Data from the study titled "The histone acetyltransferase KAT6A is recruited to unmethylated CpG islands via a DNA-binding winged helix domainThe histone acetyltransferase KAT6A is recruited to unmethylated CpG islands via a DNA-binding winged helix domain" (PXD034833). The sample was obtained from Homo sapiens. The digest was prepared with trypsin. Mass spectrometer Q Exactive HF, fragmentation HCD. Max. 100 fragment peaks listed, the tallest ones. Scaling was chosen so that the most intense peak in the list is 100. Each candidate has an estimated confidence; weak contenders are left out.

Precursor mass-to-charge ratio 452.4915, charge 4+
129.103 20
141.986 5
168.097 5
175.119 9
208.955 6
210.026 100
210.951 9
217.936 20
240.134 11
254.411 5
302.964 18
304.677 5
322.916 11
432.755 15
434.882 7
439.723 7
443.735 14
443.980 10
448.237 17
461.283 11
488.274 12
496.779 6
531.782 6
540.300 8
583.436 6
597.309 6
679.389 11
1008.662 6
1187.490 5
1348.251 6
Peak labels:
m/z 175.12: y1 +R
m/z 461.28: y4 +ASK
m/z 304.68: y5++ +F
m/z 679.39: y6 +A
m/z 432.76: y8++ +GK
m/z 496.78: y9++ +Q
m/z 540.30: y10++ +S
m/z 488.27: y9-NH3++
m/z 531.78: y10-NH3++
m/z 240.13: b2-NH3
m/z 448.24: precursor-NH3++++
Peptide matches:
- QKIEDNSQGKAFASKR - 0.90
Modified residues: none | Formula: C76H127N25O26 | Calculated monoisotopic mass: 1805.9384 Da | Precursor error: -0.8 ppm | Explained intensity: 29% | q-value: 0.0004 | Measured neutral mass: 1805.937 Da